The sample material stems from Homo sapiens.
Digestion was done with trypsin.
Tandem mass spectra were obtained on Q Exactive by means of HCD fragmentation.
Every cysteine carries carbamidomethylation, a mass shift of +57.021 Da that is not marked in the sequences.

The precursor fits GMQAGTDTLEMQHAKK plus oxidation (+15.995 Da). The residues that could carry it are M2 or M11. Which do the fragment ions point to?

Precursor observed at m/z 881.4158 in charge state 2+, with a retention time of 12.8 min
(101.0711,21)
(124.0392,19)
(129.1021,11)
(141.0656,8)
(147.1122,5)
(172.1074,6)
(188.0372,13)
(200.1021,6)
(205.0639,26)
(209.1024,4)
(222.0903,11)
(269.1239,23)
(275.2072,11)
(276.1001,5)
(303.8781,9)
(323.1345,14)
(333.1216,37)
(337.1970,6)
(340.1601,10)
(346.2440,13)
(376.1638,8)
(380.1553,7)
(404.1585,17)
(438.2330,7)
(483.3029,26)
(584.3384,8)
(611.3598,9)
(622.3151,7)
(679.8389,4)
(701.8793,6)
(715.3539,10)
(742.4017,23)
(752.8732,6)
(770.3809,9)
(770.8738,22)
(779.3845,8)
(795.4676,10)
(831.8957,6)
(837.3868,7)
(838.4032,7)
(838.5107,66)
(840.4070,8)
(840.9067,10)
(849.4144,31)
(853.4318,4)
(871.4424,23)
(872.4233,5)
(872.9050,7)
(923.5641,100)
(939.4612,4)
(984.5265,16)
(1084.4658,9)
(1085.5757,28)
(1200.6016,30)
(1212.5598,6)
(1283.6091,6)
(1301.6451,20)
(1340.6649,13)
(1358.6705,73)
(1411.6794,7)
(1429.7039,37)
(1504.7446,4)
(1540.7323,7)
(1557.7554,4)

The evidence from b3 at 333.1216, y12 at 1358.6705 and y13 at 1429.7039 fits M2 and not M11. M2 is the modified position, so the peptide reads GM(+15.99)QAGTDTLEMQHAKK.

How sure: 0.99
Fragment matches: 147.1122 y1; 275.2072 y2; 346.2440 y3; 483.3029 y4; 611.3598 y5; 742.4017 y6; 871.4424 y7; 984.5265 y8; 1085.5757 y9; 1200.6016 y10; 1301.6451 y11; 1358.6705 y12; 679.8389 y12++; 1429.7039 y13; 715.3539 y13++; 1557.7554 y14; 779.3845 y14++; 205.0639 b2; 333.1216 b3; 404.1585 b4; 129.1021 y1-H2O; 853.4318 y7-H2O; 1340.6649 y12-H2O; 1540.7323 y14-NH3; 770.3809 y14-H2O++; 770.8738 y14-NH3++; 141.0656 b2-CH4SO; 269.1239 b3-CH4SO; 340.1601 b4-CH4SO; 376.1638 a4; 849.4144 p-CH4SO++; 872.9050 p-NH3++; 172.1074 int(QA-CO); 200.1021 int(QA); 209.1024 int(HA); 276.1001 int(M(+15.99)Q); 337.1970 int(HAK); 101.0711 Q immonium